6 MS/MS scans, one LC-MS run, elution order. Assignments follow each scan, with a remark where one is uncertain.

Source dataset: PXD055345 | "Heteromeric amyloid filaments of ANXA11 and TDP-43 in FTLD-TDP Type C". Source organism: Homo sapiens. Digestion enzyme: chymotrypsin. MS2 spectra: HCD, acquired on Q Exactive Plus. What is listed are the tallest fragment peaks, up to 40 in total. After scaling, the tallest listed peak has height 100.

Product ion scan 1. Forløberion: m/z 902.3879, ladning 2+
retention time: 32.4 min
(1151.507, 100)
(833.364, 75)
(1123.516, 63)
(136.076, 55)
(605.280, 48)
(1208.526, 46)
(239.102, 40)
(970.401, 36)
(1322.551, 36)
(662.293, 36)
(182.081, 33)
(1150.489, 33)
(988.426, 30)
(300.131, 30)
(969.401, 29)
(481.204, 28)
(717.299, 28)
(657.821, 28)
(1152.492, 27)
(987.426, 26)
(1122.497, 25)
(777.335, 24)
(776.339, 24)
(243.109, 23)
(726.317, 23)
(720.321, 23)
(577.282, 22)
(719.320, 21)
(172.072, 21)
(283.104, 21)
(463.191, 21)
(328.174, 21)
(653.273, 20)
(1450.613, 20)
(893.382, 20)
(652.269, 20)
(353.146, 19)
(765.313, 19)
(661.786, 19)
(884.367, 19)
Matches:
- GGGRGGYGGGGPGYGNQGGGY isolated at M+2 | likely, 75%
- GGGRGGYGGGGPGYGN[Deamidated]QGGGY isolated at M+1 | unlikely, 25%
Taxon: Homo sapiens
Neutral mass: 1802.761 Da (M+2 peak)
Fragment matches (first sequence): 833.364 [b11]; 136.076 [immonium Y]; 605.280 [b7]; 239.102 [y2]; 970.401 [b13-NH3]; 662.293 [b8]; 182.081 [y1]; 1150.489 [b14]; 988.426 [b13 isotope]; 300.131 [int. GNQ]; 969.401 [y10]; 481.204 [y5]; 987.426 [b13]; 777.335 [b10 isotope]; 776.339 [b10]; 243.109 [int. NQ]; 720.321 [b9 isotope]; 577.282 [a7]; 719.320 [b9]; 172.072 [b3]; 463.191 [int. YGNQ]; 328.174 [b4]; 653.273 [y7 isotope]; 652.269 [y7]; 353.146 [y4]

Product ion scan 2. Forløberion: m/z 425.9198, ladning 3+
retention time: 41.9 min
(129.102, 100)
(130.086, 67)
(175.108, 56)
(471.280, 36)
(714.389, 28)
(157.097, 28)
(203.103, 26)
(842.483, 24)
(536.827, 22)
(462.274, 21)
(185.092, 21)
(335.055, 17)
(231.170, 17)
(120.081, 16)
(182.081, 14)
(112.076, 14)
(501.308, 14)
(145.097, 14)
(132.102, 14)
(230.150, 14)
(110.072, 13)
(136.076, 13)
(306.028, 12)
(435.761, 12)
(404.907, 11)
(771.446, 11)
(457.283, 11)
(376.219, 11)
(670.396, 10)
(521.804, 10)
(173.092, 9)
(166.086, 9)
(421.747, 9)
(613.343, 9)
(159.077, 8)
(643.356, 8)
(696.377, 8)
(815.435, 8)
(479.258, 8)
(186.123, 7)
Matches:
- TTATGRNITKVL isolated at M+1 | probable, 90%
Modifications: none
Share of listed intensity explained: 23%
Cleavages seen: 5 of 11
Taxon: Homo sapiens
Neutral mass: 1274.738 Da (M+1 peak)
Fragment matches: 175.108 [a2]; 203.103 [b2]; 536.827 [y10 2+]; 185.092 [b2-H2O]; 231.170 [y2]; 501.308 [y9 2+]; 132.102 [y1]; 815.435 [b8]

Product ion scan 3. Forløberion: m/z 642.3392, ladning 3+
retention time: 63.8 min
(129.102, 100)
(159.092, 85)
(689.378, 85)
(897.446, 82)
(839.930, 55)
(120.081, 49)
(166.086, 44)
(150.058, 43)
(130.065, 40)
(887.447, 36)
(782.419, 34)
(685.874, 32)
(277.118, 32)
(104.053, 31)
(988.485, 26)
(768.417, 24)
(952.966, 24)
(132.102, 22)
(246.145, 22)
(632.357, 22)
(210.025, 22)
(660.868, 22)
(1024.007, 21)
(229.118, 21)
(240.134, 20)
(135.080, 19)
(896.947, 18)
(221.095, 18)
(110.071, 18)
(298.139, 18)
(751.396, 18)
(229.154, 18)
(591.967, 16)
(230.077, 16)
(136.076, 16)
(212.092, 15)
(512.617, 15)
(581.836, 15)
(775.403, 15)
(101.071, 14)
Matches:
- KELIEKHAGGVTGGWDNL isolated at M+1 | probable, 90%
Modifications: none
Share of listed intensity explained: 42%
Cleavages seen: 7 of 17
Taxon: Homo sapiens
Neutral mass: 1923.996 Da (M+1 peak)
Fragment matches: 159.092 [immonium W]; 689.378 [b14 2+]; 897.446 [b17 2+ isotope]; 839.930 [b16 2+]; 782.419 [b15 2+]; 132.102 [y1]; 246.145 [y2]; 632.357 [b12 2+]; 660.868 [b13 2+]; 229.118 [y2-NH3]; 240.134 [b2-H2O]; 896.947 [b17 2+]; 110.071 [immonium H]; 581.836 [b11 2+]

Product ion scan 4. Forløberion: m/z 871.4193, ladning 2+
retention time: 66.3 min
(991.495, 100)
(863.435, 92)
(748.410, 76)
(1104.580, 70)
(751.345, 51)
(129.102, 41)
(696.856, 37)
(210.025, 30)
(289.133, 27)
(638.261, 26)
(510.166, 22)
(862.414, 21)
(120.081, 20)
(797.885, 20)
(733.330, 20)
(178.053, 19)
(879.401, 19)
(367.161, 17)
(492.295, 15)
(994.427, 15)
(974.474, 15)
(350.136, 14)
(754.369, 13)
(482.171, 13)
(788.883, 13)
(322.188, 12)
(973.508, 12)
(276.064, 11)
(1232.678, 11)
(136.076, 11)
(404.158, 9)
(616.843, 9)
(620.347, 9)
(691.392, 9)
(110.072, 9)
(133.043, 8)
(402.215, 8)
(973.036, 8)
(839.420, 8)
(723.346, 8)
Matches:
- FSDC[Carbamidomethyl]KIQN[Deamidated]GAQGIRF | confident, 99%
Modifications: carbamidomethylation on C4 and deamidation on N8
Share of listed intensity explained: 84%
Cleavages seen: 13 of 14
Taxon: Homo sapiens
Neutral mass: 1740.824 Da
Fragment matches: 991.495 [y9]; 863.435 [y8]; 748.410 [y7]; 1104.580 [y10]; 751.345 [b6]; 696.856 [y12 2+]; 289.133 [int. C[Carbamidomethyl]K]; 638.261 [b5]; 510.166 [b4]; 862.414 [precursor-H2O 2+]; 120.081 [immonium F]; 797.885 [y14 2+]; 733.330 [b6-H2O]; 879.401 [b7]; 492.295 [y4]; 994.427 [b8]; 974.474 [y9-NH3]; 350.136 [b3]; 754.369 [y13 2+]; 482.171 [a4]; 788.883 [b14 2+]; 322.188 [y2]; 276.064 [int. DC[Carbamidomethyl]]; 1232.678 [y11]; 404.158 [int. DC[Carbamidomethyl]K]; 616.843 [y11 2+]; 620.347 [y5]; 691.392 [y6]; 133.043 [immonium C(cam)]; 402.215 [int. C[Carbamidomethyl]KI]; 723.346 [a6]

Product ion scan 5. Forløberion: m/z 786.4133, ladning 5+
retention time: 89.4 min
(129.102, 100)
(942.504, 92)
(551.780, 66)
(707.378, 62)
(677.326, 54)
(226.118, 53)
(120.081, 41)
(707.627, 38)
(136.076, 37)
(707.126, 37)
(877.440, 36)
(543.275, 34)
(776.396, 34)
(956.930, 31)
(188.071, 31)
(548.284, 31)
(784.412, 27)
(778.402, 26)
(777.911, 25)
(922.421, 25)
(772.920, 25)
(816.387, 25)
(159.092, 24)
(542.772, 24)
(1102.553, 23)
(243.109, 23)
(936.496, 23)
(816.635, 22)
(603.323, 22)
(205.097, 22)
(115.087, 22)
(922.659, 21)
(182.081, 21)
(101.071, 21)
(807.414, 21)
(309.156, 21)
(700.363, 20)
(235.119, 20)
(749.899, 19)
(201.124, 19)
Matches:
- DKTKVNKDNNEIVDKIMGKGQIQLDPQTVETKNW isolated at M+1 | probable, 90%
Modifications: none
Share of listed intensity explained: 45%
Cleavages seen: 9 of 33
Taxon: Homo sapiens
Neutral mass: 3927.030 Da (M+1 peak)
Fragment matches: 942.504 [b25 3+]; 551.780 [y9 2+]; 677.326 [y5]; 226.118 [b2-H2O]; 877.440 [y7]; 543.275 [y9-NH3 2+]; 776.396 [y6]; 548.284 [y4]; 159.092 [immonium W]; 542.772 [y9-H2O 2+]; 1102.553 [y9]; 205.097 [y1]; 101.071 [immonium Q]; 807.414 [b14 2+]; 700.363 [b12 2+]; 749.899 [b13 2+]; 201.124 [int. TV]

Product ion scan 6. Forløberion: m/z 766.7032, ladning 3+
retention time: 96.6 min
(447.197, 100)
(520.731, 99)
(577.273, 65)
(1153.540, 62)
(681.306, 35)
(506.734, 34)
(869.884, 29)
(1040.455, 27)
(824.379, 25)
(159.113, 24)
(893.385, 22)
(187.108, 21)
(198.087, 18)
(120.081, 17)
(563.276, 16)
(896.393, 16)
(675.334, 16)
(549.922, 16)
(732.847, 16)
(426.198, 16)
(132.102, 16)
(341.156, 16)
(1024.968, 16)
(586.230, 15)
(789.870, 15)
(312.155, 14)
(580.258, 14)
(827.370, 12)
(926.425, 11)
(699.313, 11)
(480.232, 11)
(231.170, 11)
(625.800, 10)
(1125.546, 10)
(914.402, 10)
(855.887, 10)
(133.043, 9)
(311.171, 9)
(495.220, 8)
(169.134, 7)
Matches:
- DRAHSNPDFLPVDNC[Carbamidomethyl]LQSVL isolated at M+1 | confident, 98%
Modifications: carbamidomethylation on C15
Share of listed intensity explained: 79%
Cleavages seen: 13 of 19
Taxon: Homo sapiens
Neutral mass: 2297.088 Da (M+1 peak)
Fragment matches: 447.197 [b8 2+]; 520.731 [b9 2+]; 577.273 [b10 2+]; 1153.540 [b10]; 681.306 [b6]; 869.884 [b15 2+]; 1040.455 [b9]; 159.113 [int. SV-CO]; 893.385 [b8]; 187.108 [int. SV]; 120.081 [immonium F]; 675.334 [b12 2+]; 732.847 [b13 2+]; 426.198 [int. PVDN]; 132.102 [y1]; 341.156 [b6 2+]; 1024.968 [b18-H2O 2+]; 586.230 [int. PVDNC[Carbamidomethyl]]; 789.870 [b14 2+]; 312.155 [int. PVD]; 926.425 [b16 2+]; 699.313 [int. PVDNC[Carbamidomethyl]L]; 480.232 [b4]; 231.170 [y2]; 625.800 [b11 2+]; 1125.546 [a10]; 133.043 [immonium C(cam)]